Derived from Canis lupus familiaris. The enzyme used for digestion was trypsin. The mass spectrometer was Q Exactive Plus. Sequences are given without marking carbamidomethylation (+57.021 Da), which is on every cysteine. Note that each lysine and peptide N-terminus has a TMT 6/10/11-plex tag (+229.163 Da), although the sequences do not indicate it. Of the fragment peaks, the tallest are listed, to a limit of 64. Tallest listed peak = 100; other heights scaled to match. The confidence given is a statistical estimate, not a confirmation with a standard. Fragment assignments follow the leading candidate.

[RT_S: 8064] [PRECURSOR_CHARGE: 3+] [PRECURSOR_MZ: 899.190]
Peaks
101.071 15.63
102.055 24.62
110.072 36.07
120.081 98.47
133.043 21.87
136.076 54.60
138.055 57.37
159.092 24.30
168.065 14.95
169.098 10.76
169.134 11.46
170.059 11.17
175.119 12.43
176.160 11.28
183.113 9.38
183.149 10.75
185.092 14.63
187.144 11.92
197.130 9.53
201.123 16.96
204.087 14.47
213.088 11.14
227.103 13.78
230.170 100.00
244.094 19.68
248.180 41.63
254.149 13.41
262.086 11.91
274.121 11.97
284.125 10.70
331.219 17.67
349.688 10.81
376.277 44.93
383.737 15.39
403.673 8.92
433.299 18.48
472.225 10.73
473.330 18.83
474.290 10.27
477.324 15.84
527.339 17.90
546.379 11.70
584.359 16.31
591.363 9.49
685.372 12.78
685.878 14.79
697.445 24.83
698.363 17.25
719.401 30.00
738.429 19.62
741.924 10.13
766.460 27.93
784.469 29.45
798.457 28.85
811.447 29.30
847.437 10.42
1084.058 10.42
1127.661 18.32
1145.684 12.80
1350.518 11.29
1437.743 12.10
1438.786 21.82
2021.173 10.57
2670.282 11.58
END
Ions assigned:
- y(1), 376.277
- y(2), 477.324
- y(3), 591.363
- y(4), 738.429
- y(11)^2+, 719.401
- b(1), 331.219
- b(3), 527.339
- b(4), 584.359
- b(5), 697.445
- b(6), 784.469
- b(9), 1145.684
- b(6)-H2O, 766.460
- b(9)-H2O, 1127.661
- internal PVG, 254.149
- immonium F, 120.081
- intact tag, 230.170
Best hit: TPVGISIFTIPPSFASIFNTK [secure]
Elemental formula: C123[13C]8H205N25[15N]2O33 | Calculated monoisotopic mass: 2694.5402 Da | Intensity explained: 38% | Bonds covered: 11 of 20 | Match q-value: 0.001 | Precursor neutral mass: 2694.548 Da | Termini: one end was not made by the enzyme | Order taken from the database: P2-V3, I7-T9, P11-I17